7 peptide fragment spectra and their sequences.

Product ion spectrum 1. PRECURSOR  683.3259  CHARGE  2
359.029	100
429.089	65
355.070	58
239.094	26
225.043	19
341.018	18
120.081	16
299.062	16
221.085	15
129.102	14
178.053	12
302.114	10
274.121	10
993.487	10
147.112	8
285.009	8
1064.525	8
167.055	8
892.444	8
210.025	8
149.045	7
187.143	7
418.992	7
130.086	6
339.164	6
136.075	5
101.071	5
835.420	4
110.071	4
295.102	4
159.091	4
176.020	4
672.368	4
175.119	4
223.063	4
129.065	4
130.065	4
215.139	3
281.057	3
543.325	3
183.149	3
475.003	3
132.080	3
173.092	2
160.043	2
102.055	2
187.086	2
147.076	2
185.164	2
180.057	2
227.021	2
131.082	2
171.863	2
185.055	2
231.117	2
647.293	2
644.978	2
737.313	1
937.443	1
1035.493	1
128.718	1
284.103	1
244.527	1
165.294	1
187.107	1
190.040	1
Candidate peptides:
1) DWATGYESPALR: good, 90%
Modified residues: none; Explained intensity: 13%; Cleavages seen: 7 of 11
What each peak is: 102.055 Imm-E; 136.075 Imm-Y; 159.091 Imm-W; 175.119 y1; 274.121 a2; 284.103 b2-H2O; 302.114 b2; 543.325 y5; 672.368 y6; 835.420 y7; 892.444 y8; 993.487 y9; 1064.525 y10

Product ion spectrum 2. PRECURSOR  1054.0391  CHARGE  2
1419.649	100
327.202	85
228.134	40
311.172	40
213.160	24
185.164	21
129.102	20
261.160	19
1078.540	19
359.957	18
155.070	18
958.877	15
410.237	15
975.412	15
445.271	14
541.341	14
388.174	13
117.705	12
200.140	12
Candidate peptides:
1) VLNLTFPEDYQNLDLANK: good, 90%
Modified residues: none; Explained intensity: 72%; Cleavages seen: 7 of 17
What each peak is: 129.102 y1-H2O; 185.164 a2; 200.140 internal LN-CO; 213.160 b2; 228.134 internal LN; 261.160 y2; 327.202 b3; 445.271 y4; 541.341 b5; 1078.540 y9; 1419.649 y12

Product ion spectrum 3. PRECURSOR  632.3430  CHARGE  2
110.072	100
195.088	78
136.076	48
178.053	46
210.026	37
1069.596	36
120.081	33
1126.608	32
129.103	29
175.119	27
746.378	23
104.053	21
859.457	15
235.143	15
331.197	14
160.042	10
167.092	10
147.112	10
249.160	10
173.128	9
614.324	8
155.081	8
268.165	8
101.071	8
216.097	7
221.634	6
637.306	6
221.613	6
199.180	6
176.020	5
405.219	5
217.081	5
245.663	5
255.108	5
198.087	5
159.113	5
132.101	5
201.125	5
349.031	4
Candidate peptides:
1) HGPLLNSALGER: good, 90%
Modified residues: none; Explained intensity: 49%; Cleavages seen: 5 of 11
What each peak is: 110.072 Imm-H; 155.081 internal GP; 167.092 a2; 175.119 y1; 195.088 b2; 268.165 internal GPL; 405.219 b4; 614.324 y6-H2O; 746.378 y7; 859.457 y8; 1069.596 y10; 1126.608 y11

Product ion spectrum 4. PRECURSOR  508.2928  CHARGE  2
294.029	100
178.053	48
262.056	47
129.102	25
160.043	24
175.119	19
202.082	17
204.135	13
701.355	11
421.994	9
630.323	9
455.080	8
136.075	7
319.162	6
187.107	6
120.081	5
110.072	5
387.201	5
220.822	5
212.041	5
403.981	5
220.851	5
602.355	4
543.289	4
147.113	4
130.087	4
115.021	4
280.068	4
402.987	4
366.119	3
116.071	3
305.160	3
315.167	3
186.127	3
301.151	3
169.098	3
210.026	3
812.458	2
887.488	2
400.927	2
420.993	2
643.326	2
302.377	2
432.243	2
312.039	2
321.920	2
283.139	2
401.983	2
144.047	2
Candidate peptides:
1) KGDIVAIDGK: good, 90%
Modified residues: none; Explained intensity: 17%; Cleavages seen: 8 of 9
What each peak is: 129.102 y1-H2O; 130.087 y1-NH3; 147.113 y1; 169.098 b2-NH3; 186.127 b2; 187.107 y2-NH3; 204.135 y2; 283.139 b3-H2O; 301.151 b3; 319.162 y3; 432.243 y4; 602.355 y6; 812.458 b8; 887.488 y9

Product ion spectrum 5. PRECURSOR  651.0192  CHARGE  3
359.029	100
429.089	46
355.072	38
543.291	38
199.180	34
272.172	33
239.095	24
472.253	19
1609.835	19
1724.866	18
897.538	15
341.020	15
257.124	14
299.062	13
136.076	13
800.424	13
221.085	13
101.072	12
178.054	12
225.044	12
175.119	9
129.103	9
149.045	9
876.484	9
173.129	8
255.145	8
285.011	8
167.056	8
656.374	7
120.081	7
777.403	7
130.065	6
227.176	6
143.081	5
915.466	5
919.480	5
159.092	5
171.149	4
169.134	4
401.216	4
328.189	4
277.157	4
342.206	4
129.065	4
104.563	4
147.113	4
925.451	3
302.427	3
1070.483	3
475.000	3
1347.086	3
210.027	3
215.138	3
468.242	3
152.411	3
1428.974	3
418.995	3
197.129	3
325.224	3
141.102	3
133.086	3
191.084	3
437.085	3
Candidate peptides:
1) ILDWRPALADGSLAAEPR: firm, 99%
Modified residues: none; Explained intensity: 32%; Cleavages seen: 11 of 17
What each peak is: 159.092 Imm-W; 175.119 y1; 199.180 a2; 227.176 b2; 255.145 y2-NH3; 272.172 y2; 342.206 b3; 401.216 y3; 472.253 y4; 543.291 y5; 656.374 y6; 800.424 y8; 915.466 y9; 919.480 y17^2+; 1609.835 y15; 1724.866 y16

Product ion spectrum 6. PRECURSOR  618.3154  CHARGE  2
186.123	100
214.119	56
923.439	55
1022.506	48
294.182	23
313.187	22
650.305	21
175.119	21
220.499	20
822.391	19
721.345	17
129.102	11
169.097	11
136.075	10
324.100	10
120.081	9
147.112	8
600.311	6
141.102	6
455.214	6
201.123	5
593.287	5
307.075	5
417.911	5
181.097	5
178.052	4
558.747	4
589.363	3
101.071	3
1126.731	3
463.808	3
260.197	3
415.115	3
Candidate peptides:
1) NVVTTAGTTSER: firm, 99%
Modified residues: none; Explained intensity: 70%; Cleavages seen: 7 of 11
What each peak is: 175.119 y1; 186.123 a2; 201.123 internal VT; 214.119 b2; 313.187 b3; 593.287 y5; 650.305 y6; 721.345 y7; 822.391 y8; 923.439 y9; 1022.506 y10

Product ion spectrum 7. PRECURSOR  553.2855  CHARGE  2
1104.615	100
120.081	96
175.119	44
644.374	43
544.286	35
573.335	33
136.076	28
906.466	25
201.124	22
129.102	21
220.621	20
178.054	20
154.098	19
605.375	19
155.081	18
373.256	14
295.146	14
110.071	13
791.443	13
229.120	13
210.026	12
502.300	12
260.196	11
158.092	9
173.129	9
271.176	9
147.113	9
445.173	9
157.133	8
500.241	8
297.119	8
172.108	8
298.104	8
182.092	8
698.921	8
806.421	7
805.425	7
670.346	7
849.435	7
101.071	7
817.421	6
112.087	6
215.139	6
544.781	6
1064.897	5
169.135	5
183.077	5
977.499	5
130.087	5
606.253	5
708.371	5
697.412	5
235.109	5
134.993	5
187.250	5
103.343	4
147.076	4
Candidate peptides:
1) QADFAAEVVR: firm, 99%
Modified residues: none; Explained intensity: 49%; Cleavages seen: 8 of 9
What each peak is: 101.071 a1; 112.087 Imm-R-NH3; 120.081 Imm-F; 158.092 y1-NH3; 172.108 a2; 175.119 y1; 182.092 b2-H2O; 183.077 b2-NH3; 201.124 internal EV-CO; 229.120 internal EV; 297.119 b3-H2O; 298.104 b3-NH3; 373.256 y3; 445.173 b4-NH3; 502.300 y4; 544.286 precursor-H2O^2+; 573.335 y5; 644.374 y6; 791.443 y7; 906.466 y8; 977.499 y9

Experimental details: Digested with trypsin. Which instrument? Orbitrap Fusion. Multiply charged fragments may be listed at their singly charged m/z, since the data were charge-deconvoluted.